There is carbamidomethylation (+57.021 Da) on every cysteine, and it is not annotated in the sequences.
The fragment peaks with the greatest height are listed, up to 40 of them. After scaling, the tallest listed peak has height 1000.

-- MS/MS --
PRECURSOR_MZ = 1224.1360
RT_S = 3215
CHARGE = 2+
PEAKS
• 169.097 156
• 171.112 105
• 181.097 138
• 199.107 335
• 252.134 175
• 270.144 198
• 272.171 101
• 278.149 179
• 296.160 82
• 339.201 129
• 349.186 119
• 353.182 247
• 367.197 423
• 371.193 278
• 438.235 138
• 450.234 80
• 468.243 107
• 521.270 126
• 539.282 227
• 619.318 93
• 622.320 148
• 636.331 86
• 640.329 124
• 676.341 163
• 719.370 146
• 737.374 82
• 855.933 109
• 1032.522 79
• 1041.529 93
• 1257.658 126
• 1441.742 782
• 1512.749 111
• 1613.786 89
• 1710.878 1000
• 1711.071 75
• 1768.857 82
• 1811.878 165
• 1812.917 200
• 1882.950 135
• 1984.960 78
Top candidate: PTPAPTATPTAPSPLQATAGPSYPR (confidence 90%)
Formula: C109H171N29O35
Theoretical neutral mass: 2446.2492 Da
Precursor error: +3.4 ppm
Cleavages seen: 11 of 24
Protein match: Pyruvate dehydrogenase protein X component, mitochondrial (PDHX, O00330)
Observed mass: 2446.257 Da
Order taken from the database: P1-T2, P5-T6, P9-A11, P12-S13, P14-A19, P21-Y23, P24-R25
Fragment ions: 169.10 [int PA], 171.11 [a2], 181.10 [b2-18], 199.11 [b2], 252.13 [int TPA-18], 270.14 [int TPA], 272.17 [y2], 278.15 [b3-18], 296.16 [b3], 339.20 [a4], 349.19 [b4-18], 353.18 [int APSP], 367.20 [b4], 371.19 [int PTAT], 438.24 [int PAPTA], 468.24 [int PTATP], 539.28 [int PAPTAT], 619.32 [y5], 636.33 [b7], 676.34 [y6], 719.37 [b8-18], 1032.52 [y21-17^2+], 1257.66 [y12], 1441.74 [y14], 1710.88 [y17], 1882.95 [y19]

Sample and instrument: In terms of species, the sample is from Homo sapiens. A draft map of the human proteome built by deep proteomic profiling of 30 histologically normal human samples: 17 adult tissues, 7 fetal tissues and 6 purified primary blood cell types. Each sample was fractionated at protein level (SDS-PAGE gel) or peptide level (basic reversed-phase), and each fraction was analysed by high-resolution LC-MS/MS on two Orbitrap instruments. Sample details: clinical group: histologically normal; time: adult; material: retina; extract: basic reversed-phase peptide fractionation; method: basic reversed-phase fractionation, LTQ Orbitrap Elite; fraction: 09. Digested with trypsin. Fragmentation method: HCD.